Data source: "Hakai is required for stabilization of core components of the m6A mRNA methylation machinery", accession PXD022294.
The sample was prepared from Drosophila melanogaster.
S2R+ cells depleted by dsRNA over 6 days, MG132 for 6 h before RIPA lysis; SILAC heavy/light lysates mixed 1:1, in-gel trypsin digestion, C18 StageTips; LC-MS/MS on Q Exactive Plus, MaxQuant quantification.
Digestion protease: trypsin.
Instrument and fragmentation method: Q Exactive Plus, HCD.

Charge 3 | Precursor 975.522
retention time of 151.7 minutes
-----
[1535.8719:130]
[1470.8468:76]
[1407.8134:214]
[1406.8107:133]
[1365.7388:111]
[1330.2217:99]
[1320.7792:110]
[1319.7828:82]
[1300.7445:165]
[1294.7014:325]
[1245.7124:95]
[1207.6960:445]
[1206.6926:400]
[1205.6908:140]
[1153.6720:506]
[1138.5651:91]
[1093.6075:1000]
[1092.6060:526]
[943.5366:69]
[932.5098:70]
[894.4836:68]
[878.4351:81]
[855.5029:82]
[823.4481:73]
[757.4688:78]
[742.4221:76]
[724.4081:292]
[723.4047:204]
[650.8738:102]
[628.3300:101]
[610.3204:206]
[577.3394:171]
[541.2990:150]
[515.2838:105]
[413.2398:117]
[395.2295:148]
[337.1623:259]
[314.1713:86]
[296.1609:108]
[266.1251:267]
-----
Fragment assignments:
ion	m/z
y10	1153.6720
y23^2	1294.7014
b3	266.1251
b4	337.1623
y10^2	577.3394
y11	1300.7445
internal IADL	413.2398
y25^2	1365.7388
y11^2	650.8738
y24^2	1330.2217
y6	757.4688
y13	1470.8468
b8	823.4481
y8	943.5366
b9	894.4836
Likeliest peptide: GHAAPILYAAW[+31.9898]AEAGLFPIADLNNLRK
Estimated probability: 35%
Alternative assignments: n/a